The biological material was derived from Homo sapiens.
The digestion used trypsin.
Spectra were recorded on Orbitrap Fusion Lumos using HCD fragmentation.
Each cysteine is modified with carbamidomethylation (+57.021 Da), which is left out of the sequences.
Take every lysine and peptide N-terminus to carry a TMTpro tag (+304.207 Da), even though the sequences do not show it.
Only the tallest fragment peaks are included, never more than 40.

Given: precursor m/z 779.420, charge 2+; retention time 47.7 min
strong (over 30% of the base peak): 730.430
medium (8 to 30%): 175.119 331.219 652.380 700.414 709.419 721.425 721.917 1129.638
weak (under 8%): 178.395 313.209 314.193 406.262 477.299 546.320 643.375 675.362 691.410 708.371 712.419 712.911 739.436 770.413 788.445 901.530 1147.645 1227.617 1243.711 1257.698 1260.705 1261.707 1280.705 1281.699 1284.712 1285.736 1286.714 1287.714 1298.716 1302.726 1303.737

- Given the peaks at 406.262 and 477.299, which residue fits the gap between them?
  The interval measures 71.037 and matches alanine (A), residue mass 71.037.

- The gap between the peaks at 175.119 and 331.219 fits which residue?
  Between the peaks lies a gap of 156.100, matching arginine (R), for which the residue mass is 156.101.

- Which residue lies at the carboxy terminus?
  Arginine (R)

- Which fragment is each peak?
  175.12 is y1; 313.21 is y2-H2O; 314.19 is y2-NH3; 331.22 is y2; 406.26 is b1; 477.30 is b2; 546.32 is b3-H3PO4; 643.38 is b9-H3PO4(2+); 675.36 is b4-H3PO4; 730.43 is parent-H3PO4(2+); 770.41 is parent-H2O(2+); 788.45 is b5-H3PO4; 901.53 is b6-H3PO4; 1129.64 is b8-H3PO4; 1227.62 is b8; 1285.74 is b9-H3PO4

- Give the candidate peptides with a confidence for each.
  TAS(+79.97)ELLLDRR
Match confidence: almost certain, 99%

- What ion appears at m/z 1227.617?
  Ion b8 is the peak at m/z 1227.617: the first 8 residues (TASELLLD), charge 1+.

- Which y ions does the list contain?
  y1 and y2.